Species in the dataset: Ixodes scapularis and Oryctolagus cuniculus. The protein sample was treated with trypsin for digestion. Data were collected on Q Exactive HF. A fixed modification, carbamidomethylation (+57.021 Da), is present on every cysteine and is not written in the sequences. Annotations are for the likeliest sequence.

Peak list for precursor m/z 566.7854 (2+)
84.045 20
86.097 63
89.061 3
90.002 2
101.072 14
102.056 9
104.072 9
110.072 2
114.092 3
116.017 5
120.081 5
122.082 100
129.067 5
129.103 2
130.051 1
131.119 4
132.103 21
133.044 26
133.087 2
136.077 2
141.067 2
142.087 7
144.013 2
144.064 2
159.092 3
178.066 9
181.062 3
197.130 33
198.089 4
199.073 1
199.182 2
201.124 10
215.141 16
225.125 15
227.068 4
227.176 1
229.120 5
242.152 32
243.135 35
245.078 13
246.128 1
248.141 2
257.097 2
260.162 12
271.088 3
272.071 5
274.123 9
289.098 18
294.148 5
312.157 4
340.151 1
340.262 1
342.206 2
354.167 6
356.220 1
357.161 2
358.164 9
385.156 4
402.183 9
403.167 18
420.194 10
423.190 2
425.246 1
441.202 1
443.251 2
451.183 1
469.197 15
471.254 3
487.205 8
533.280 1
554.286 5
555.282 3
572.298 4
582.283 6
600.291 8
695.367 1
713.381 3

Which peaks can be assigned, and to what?
y1 +L at 132.103, y2 +Q at 260.162, y3 +C at 420.194, y4 +L at 533.280, b2 +EL at 243.135, b4 +ED at 487.205, b5 +I at 600.291, b6 +L at 713.381, y1-H2O at 114.092, y2-H2O at 242.152, y3-H2O at 402.183, y3-NH3 at 403.167, b2-H2O at 225.125, b3-H2O at 354.167, b4-H2O at 469.197, b5-H2O at 582.283, b6-H2O at 695.367, a1 at 102.056, a2 at 215.141, a5 at 572.298, internal LED-H2O at 340.151, internal DIL at 342.206, internal LED at 358.164, Imm-E-H2O at 84.045, Imm-L/I at 86.097, Imm-Q at 101.072, Imm-C(cam) at 133.044

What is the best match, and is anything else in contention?
ELEDILCQL (high, 99%)